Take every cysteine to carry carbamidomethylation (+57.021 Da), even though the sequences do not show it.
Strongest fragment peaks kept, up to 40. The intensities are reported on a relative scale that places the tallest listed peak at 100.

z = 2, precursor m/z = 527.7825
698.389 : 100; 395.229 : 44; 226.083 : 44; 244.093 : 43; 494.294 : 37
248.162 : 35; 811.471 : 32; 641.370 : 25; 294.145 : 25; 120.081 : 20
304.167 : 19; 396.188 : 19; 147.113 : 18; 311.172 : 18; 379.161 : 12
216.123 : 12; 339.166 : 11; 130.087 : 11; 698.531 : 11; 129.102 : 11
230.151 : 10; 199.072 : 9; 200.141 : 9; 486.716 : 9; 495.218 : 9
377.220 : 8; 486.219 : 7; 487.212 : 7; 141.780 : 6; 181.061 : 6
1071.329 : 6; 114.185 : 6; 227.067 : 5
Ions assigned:
- 120.08: Imm-F
- 129.10: y1-H2O
- 130.09: y1-NH3
- 147.11: y1
- 226.08: b2-H2O
- 227.07: b2-NH3
- 230.15: y2-H2O
- 244.09: b2
- 248.16: y2
- 304.17: int. GFV
- 339.17: b3-H2O
- 377.22: y3-H2O
- 395.23: y3
- 396.19: b4-H2O
- 494.29: y4
- 641.37: y5
- 698.39: y6
- 811.47: y7
Suggested sequence: ENIGFVFTK
Probability correct: 99%
Monoisotopic mass: 1053.5495 Da; Precursor error: +0.9 ppm; Matched intensity: 77%; Bonds covered: 7 of 8; From protein: Large ribosomal subunit protein uL10 (BV898_00830, A0A1W0XCG1); Taxon: Hypsibius exemplaris; Neutral mass: 1053.550 Da

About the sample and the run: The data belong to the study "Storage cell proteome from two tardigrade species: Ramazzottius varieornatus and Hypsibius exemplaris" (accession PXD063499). Organisms in this study: Ramazzottius varieornatus and Hypsibius exemplaris. Recorded for this sample: material: storage cells; treatment: starved 48 h. Enzyme used for proteolysis: trypsin. Fragmentation: HCD; instrument: Orbitrap Exploris 480.